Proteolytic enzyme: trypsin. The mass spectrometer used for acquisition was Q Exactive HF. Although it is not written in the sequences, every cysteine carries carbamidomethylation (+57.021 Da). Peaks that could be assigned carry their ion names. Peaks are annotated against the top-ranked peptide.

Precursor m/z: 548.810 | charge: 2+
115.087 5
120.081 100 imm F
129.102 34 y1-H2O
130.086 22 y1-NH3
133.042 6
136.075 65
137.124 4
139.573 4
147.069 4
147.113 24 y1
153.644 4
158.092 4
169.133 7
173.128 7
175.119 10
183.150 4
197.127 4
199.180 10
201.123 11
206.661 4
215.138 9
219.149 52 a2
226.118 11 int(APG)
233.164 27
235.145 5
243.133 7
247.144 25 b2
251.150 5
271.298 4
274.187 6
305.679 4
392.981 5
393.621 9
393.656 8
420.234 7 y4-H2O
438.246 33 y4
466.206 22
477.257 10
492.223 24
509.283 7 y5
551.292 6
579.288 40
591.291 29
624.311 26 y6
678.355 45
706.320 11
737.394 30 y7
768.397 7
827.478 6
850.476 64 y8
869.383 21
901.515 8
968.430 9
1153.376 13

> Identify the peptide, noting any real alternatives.
FVLIDAPGHK - very high
Apparently also in the isolation window: HAEGALVVYDVGCQK (3+, m/z 549.27): 466.206 -> b5 | 492.223 -> y4 | 579.288 -> b6 | 591.291 -> y5 | 678.355 -> b7 | 706.320 -> y6 | 869.383 -> y7